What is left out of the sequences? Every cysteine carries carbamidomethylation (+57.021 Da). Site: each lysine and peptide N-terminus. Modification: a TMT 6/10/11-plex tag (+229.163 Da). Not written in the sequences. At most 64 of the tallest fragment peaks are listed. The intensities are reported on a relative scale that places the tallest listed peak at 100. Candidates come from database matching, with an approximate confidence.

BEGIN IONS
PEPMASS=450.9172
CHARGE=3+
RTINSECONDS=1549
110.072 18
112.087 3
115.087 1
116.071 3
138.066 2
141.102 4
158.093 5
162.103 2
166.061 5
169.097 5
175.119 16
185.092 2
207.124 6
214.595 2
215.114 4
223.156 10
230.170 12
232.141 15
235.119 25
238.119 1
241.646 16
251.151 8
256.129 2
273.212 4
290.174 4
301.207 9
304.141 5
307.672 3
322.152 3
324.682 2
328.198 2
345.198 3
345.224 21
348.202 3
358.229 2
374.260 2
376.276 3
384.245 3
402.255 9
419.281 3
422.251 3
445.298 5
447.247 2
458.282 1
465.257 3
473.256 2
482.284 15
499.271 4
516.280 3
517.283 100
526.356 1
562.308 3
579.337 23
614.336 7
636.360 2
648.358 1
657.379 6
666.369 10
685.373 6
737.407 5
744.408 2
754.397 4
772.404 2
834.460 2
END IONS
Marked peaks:
175.119  y(1)
232.141  y(2)
345.224  y(3)
482.284  y(4)
241.646  y(4)++
579.337  y(5)
290.174  y(5)++
666.369  y(6)
737.407  y(7)
834.460  y(8)
301.207  b(1)
402.255  b(2)
517.283  b(3)
614.336  b(4)
685.373  b(5)
772.404  b(6)
158.093  y(1)-NH3
215.114  y(2)-NH3
328.198  y(3)-NH3
465.257  y(4)-NH3
562.308  y(5)-NH3
648.358  y(6)-H2O
324.682  y(6)-H2O++
384.245  b(2)-H2O
499.271  b(3)-H2O
754.397  b(6)-H2O
273.212  a(1)
374.260  a(2)
657.379  a(5)
744.408  a(6)
141.102  int(PA-CO)
169.097  int(PA)
185.092  int(SP)
207.124  int(PH-CO)
223.156  int(HI-CO)
235.119  int(PH)
238.119  int(PAS-H2O)
251.151  int(HI)
256.129  int(PAS)
304.141  int(SPH-H2O)
322.152  int(SPH)
348.202  int(PHI)
110.072  H immonium
112.087  R-NH3 immonium
230.170  cleaved tag
Peptide matches:
* ATDPASPHIGR 99%
Mods: only the fixed ones | Chemical formula: C55[13C]4H96N17[15N]O18 | Error: +3.2 ppm | Intensity explained: 90% | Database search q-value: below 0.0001 | From protein: Supervillin (Svil, Q8K4L3) | Location: 45-55 | Precursor neutral mass: 1349.730 Da | Residues whose order the peaks leave open: none

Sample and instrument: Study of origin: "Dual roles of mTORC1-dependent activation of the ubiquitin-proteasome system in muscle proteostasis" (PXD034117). organism=Mus musculus. Sample conditions: material: skeletal muscle. The enzyme used for digestion was trypsin. The experiment used Q Exactive HF as its mass spectrometer.